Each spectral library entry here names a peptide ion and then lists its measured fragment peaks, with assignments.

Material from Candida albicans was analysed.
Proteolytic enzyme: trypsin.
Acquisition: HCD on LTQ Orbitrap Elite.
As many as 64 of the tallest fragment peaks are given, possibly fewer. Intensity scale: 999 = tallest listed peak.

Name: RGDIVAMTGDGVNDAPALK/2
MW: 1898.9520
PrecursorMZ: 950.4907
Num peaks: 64
105.611 67
105.616 65
105.668 69
105.723 57
110.072 103
120.082 57
129.103 288 y1-H2O+
130.087 178 y1-NH3+
136.076 91
141.103 174 int(AP-CO)
147.113 325 y1+
169.098 482 int(AP)
175.120 146
186.125 53
230.079 74 int(ND)
240.136 73 int(APA)
242.188 78 y2-H2O+
260.198 402 y2+
272.162 53
282.182 197 int(PAL)
287.101 63
301.116 76 int(NDA)
301.190 77
329.159 267 b3+
331.236 93 y3+
353.220 55 int(APAL)
360.227 94
428.290 999 y4+
442.244 78 b4+
499.328 459 y5+
541.315 219 b5+
564.317 121
572.794 53
586.793 55 b12++
612.354 133 b6+
614.354 55 y6+
701.336 110 b14++
702.324 58
736.848 67 b15++
743.395 210 b7+
844.444 134 b8+
884.480 156 y9+
901.463 57 b9+
933.479 70
941.475 79 parent-H2O++
941.983 143 parent-NH3++
942.470 89
952.560 757
953.463 229
953.948 57
1016.487 388 b10+
1073.499 135 b11+
1074.516 73
1144.575 76
1172.577 154 b12+
1286.629 76 b13+
1384.620 85 b14-NH3+
1401.651 686 b14+
1445.701 53
1455.657 56 b15-NH3+
1472.690 445 b15+
1475.668 86
1640.760 100
1641.784 53
Probability correct: 99%

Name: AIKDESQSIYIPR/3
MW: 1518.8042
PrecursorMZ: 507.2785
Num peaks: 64
101.072 123 imm(Q)
102.056 76 imm(E)
110.072 123
120.082 292
129.103 388
130.087 56
136.076 426 imm(Y)
147.114 113
157.098 55
157.134 371 a2+
158.093 42 y1-NH3+
165.103 95
169.135 63
173.130 189
175.120 234 y1+
185.130 126 b2+
185.166 959
187.145 61
195.114 44
197.129 65
198.088 53
199.182 52
201.124 103
212.140 53
213.161 999
215.140 44
217.083 40
231.114 330
243.135 157
244.131 43
244.165 41
249.125 187
249.161 135
255.147 257 y2-NH3+
259.109 408
260.198 54
272.173 340 y2+
276.135 232
277.117 110
277.156 42
294.147 100
294.183 42
295.179 43
342.204 498
360.707 239
385.258 165 y3+
409.234 734
442.199 47
524.286 109
548.323 897 y4+
557.295 53 b5+
588.264 48
623.354 97
644.331 40 b6+
646.357 44
657.285 53
661.413 145 y5+
720.408 418
748.440 230 y6+
787.467 62
817.461 182
841.414 53 b8-H2O+
859.426 48 b8+
904.496 41
Probability correct: 99%

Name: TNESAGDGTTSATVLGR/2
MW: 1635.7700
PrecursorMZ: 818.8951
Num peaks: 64
102.056 99 imm(E)
110.072 999
120.082 127
129.103 879
130.087 143
136.076 118
147.114 273
155.094 397
171.115 97
175.120 407 y1+
199.073 127 b2-NH3+
200.141 120
201.125 383
207.115 93
214.156 113
215.140 140
216.099 265 b2+
217.084 237
226.120 113
228.135 118
229.119 265
232.142 179 y2+
234.147 202
242.152 110
243.137 93
244.095 165 int(AGD)
244.130 151
248.117 97
249.100 268
266.126 618
345.143 119 b3+
345.225 160 y3+
361.201 183
362.241 119
363.189 113
364.161 142
379.211 180
449.255 109
477.270 161
478.233 146
545.345 110 y5+
581.275 104
592.298 115
606.292 244
693.320 117
703.422 137 y7+
801.389 139
802.406 110
804.467 172 y8+
851.346 112
905.504 111 y9+
962.532 348 y10+
1054.514 132
1077.564 140 y11+
1134.583 522 y12+
1161.524 384
1164.503 148
1205.628 205 y13+
1256.570 208
1275.622 93 y14-NH3+
1276.591 156
1292.655 176 y14+
1293.642 164
1369.660 219
Probability correct: 99%

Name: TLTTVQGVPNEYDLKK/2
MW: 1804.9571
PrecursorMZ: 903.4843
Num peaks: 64
100.389 141
101.072 133 imm(Q)
110.072 162
129.103 378 y1-H2O+
130.087 82 y1-NH3+
136.077 101 imm(Y)
147.114 212 y1+
173.130 93
175.120 214
185.093 166
187.145 467 a2+
201.124 131
203.104 96
212.105 91
213.089 92
215.140 393 b2+
227.177 81
228.136 92
230.115 101
234.146 121
246.158 94
256.130 123
258.146 86
276.158 88
284.163 134
285.159 99 int(VQG)
298.177 143 b3-H2O+
316.190 104 b3+
326.175 145
341.147 111 int(PNE)
345.142 130
369.216 94
381.215 216
388.295 101 y3+
391.186 133
399.227 324 b4-H2O+
406.196 140
458.277 232
480.288 108
498.302 115
501.234 91
502.220 95
519.245 191
619.238 193 int(PNEYD)
620.302 210
628.331 164
657.330 82
666.387 86 y5+
732.325 83 int(PNEYDL)
733.369 82
790.403 141
805.858 113
860.419 151
885.463 238
887.449 95
905.487 999
905.915 79
1006.528 810 y8+
1162.619 358 y10+
1249.612 83
1273.655 253 y11-NH3+
1290.687 158 y11+
1291.672 119
1389.773 106
Probability correct: 90%